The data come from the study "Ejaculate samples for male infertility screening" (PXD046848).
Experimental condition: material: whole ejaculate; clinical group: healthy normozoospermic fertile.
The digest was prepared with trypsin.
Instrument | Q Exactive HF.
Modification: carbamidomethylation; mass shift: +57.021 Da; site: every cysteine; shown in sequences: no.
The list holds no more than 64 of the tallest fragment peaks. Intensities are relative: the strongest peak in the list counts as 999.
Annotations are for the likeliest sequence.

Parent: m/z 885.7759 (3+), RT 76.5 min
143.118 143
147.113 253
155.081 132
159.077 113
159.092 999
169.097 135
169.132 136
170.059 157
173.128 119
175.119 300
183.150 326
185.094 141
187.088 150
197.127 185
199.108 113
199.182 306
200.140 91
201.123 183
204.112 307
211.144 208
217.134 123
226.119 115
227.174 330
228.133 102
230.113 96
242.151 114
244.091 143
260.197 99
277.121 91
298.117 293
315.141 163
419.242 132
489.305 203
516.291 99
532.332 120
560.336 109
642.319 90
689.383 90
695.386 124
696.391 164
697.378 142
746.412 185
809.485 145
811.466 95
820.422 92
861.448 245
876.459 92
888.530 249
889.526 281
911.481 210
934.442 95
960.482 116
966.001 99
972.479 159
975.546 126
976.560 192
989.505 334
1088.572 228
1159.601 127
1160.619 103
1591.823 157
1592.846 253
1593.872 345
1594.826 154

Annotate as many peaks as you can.
| m/z | ion |
|---|---|
| 159.092 | imm(W) |
| 989.505 | y8 |
| 227.174 | b2 |
| 199.182 | a2 |
| 147.113 | y1 |
| 861.448 | y7 |
| 1088.572 | y9 |
| 489.305 | y4 |
| 746.412 | y6 |
| 972.479 | y8-NH3 |
| 1159.601 | y10 |
| 242.151 | int(AAV) |
| 560.336 | y5 |
| 260.197 | y2 |
| 820.422 | b7 |

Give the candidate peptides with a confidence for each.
{"LLMYDIANQESFAAVQDWATQIK": "99%"}

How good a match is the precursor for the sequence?
Theory gives m/z 885.7756; the error is then +0.3 ppm.

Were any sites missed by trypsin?
None present.

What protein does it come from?
Ras-related protein Rab-3D (RAB3D, O95716), residues 99 to 121.

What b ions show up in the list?
b2 and b7.